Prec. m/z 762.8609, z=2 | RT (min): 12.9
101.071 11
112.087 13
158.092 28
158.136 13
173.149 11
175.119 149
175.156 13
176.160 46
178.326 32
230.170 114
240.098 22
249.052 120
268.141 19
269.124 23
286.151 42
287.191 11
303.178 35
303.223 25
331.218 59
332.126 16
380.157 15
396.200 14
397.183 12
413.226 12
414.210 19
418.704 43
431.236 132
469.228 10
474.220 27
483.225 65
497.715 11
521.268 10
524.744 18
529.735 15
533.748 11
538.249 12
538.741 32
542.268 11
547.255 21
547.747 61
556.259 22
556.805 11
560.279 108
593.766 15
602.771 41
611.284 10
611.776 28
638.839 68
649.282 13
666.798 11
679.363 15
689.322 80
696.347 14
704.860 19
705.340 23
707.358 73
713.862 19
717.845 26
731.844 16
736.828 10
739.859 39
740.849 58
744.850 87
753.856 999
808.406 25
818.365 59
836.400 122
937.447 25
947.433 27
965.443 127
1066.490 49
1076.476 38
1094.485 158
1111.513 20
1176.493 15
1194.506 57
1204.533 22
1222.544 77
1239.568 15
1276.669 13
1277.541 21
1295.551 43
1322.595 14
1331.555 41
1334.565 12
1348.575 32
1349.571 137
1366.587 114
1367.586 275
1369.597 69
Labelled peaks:
175.119 y1 +R
303.178 y2 +Q
431.236 y3 +Q
287.191 b1 +[TMT6plex]-G
1094.485 b7
547.747 b7++
1222.544 b8 +Q
611.776 b8++
158.092 y1-NH3
286.151 y2-NH3
413.226 y3-H2O
414.210 y3-NH3
521.268 b3-NH3
1076.476 b7-H2O
538.741 b7-H2O++
1204.533 b8-H2O
602.771 b8-H2O++
666.798 b9-H2O++
1066.490 a7
753.856 prec-H2O++
101.071 Imm-Q
112.087 Imm-R-NH3
230.170 cleaved tag
Potential peptides:
1. [TMT6plex]-GHNVT[Phospho]EFQQR | 65%
2. [TMT6plex]-GHNVT[Phospho]FEQQR | 35%
Precursor neutral mass: 1523.707 Da

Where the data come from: Species: Mus musculus. Recorded for this sample: strain: C57BL/6J; material: quadriceps muscle; extract: TiO2 phosphopeptide enrichment (acetyl-lysine flow-through); sex: male; mixed groups: young, aged, aged + Corylin, pooled reference. Peptides were generated by digestion with trypsin. Acquired on Orbitrap Fusion Lumos.